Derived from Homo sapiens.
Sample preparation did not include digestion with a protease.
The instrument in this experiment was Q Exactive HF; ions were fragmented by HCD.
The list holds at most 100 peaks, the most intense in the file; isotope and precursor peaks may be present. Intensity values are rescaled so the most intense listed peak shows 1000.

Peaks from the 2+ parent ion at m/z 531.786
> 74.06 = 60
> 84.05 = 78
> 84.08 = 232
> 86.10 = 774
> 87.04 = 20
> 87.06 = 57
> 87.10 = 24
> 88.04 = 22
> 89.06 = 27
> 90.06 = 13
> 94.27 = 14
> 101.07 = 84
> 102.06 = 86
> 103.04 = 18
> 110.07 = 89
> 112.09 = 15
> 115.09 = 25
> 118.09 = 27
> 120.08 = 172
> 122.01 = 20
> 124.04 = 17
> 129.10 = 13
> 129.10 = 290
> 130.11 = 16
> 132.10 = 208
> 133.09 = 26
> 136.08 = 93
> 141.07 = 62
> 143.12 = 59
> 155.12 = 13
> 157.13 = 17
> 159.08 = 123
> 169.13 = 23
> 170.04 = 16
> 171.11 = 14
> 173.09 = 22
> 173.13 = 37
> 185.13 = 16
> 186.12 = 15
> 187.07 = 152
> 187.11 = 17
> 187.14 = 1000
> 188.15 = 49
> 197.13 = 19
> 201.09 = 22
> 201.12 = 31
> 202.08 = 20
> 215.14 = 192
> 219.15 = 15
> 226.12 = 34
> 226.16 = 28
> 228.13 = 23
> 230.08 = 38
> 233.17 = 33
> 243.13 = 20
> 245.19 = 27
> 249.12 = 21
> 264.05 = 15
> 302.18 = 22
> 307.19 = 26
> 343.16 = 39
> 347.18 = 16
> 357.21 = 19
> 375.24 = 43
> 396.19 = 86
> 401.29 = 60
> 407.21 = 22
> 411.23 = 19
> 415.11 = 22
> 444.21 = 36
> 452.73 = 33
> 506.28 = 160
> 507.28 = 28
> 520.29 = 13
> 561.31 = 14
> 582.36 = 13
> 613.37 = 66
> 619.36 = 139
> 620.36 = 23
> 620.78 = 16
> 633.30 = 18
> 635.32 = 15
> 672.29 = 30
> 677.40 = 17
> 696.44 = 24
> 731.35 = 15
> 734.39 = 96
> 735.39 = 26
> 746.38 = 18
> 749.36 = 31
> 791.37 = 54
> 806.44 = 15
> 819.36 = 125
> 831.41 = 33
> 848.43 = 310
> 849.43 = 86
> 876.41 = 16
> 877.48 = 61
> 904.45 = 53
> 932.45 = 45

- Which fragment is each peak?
  74.06 is a1, 86.10 is imm. L/I, 87.06 is imm. N, 87.10 is imm. L/I M+1, 88.04 is imm. D, 112.09 is imm. R-NH3, 118.09 is y1, 187.14 is a2, 188.15 is a2 M+1, 197.13 is b2-H2O, 202.08 is internal ND-CO, 215.14 is b2, 228.13 is internal LN, 230.08 is internal ND, 343.16 is internal LND, 375.24 is y3, 444.21 is b4, 506.28 is y4, 507.28 is y4 M+1, 619.36 is y5, 620.36 is y5 M+1, 734.39 is y6, 735.39 is y6 M+1, 831.41 is y7-NH3, 848.43 is y7, 849.43 is y7 M+1

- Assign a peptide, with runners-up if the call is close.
  - TLNDIMTRV - near certain